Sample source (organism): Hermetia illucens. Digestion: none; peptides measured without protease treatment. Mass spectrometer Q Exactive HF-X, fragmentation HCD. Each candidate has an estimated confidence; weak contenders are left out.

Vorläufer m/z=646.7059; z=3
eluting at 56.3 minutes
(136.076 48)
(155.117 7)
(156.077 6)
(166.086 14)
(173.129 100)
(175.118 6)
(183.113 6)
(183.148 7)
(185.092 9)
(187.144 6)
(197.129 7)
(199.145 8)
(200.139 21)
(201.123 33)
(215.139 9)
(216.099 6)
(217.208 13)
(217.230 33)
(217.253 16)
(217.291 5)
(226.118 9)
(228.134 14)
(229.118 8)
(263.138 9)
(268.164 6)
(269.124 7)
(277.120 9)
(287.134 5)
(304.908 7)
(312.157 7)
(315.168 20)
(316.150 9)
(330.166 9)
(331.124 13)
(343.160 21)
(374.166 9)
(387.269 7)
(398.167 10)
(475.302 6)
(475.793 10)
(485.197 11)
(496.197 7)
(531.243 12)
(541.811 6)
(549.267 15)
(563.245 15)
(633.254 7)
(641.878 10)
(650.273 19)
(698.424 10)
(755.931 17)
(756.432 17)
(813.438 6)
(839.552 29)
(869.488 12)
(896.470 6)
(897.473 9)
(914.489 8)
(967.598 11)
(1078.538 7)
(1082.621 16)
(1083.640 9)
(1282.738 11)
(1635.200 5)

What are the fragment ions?
175.118 is y1; 387.269 is y3; 839.552 is y7; 967.598 is y8; 1082.621 is y9; 541.811 is y9++; 1282.738 is y11; 641.878 is y11++; 698.424 is y12++; 755.931 is y13++; 869.488 is y15++; 201.123 is b2; 315.168 is b3; 475.793 is y8-NH3++; 183.113 is b2-H2O; 173.129 is a2; 312.157 is internal DLT-H2O; 316.150 is internal TVD; 330.166 is internal DLT; 343.160 is internal NID; 756.432 is y13++ M+1

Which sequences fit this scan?
- TVNIDLTVDQPQKVVIR [99%]

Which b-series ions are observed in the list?
b2 and b3.

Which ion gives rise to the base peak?
m/z 173.129 = a2; the first 2 residues (TV), charge 1+, minus CO.